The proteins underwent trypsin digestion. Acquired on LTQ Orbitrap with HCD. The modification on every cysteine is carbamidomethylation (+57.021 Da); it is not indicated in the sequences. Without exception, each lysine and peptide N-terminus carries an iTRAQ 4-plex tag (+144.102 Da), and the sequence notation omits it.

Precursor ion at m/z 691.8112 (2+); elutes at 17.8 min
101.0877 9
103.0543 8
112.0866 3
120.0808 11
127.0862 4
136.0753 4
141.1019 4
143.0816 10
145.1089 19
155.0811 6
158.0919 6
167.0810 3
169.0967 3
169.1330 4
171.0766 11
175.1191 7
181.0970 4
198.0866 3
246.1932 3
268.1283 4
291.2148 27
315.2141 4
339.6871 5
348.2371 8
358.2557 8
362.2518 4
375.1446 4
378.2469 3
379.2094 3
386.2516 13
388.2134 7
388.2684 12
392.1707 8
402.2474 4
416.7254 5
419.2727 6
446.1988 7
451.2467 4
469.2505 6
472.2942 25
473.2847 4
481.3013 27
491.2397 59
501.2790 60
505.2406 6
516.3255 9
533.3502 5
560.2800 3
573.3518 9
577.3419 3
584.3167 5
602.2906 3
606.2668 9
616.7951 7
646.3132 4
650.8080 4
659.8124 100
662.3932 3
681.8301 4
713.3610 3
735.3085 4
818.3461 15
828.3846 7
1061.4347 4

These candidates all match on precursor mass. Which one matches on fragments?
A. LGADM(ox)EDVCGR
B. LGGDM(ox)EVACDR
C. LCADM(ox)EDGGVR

It's A: LGADM(ox)EDVCGR. b and y ions with a match: 8 for A, 2 for B and 1 for C.

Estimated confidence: very high, 99%
Ions assigned: 659.8124 p-CH4SO^2, 501.2790 b4, 491.2397 y4, 145.1089 whole tag, 818.3461 y7-CH4SO, 386.2516 b3, 606.2668 y5, 392.1707 y3, 358.2557 a3, 175.1191 y1, 828.3846 b7-CH4SO, 158.0919 y1-NH3, 584.3167 b5-CH4SO, 1061.4347 y10-CH4SO, 375.1446 y3-NH3, 473.2847 a4, 735.3085 y6, 315.2141 b2, 713.3610 b6-CH4SO, 112.0866 Imm-R-NH3